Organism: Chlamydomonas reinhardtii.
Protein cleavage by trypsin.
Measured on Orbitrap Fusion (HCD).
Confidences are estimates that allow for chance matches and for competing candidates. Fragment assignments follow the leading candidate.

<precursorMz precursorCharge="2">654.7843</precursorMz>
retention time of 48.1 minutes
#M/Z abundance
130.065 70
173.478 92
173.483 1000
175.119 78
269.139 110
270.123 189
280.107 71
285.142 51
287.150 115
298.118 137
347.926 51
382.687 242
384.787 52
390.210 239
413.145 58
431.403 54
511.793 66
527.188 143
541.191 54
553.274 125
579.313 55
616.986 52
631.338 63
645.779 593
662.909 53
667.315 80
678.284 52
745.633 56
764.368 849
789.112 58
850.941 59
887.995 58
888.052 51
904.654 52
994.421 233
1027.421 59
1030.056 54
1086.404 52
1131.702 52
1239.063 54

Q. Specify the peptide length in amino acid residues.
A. A total of 11 residues.

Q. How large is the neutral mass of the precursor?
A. Neutral mass: 1307.554 Da; formula: (m/z − 1.00728) × 2.

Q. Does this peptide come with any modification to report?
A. No, none.

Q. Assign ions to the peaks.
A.
* 175.119 = y1
* 390.210 = y4
* 553.274 = y5
* 667.315 = y6
* 764.368 = y7
* 382.687 = y7^2+
* 994.421 = y9
* 298.118 = b2-17
* 413.145 = b3-17
* 527.188 = b4-18
* 287.150 = a2
* 645.779 = precursor-18^2+

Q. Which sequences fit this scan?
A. QWDDPNYGGTR - 99%

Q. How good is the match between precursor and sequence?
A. Compared with the calculated m/z (654.7838), the error amounts to +0.7 ppm.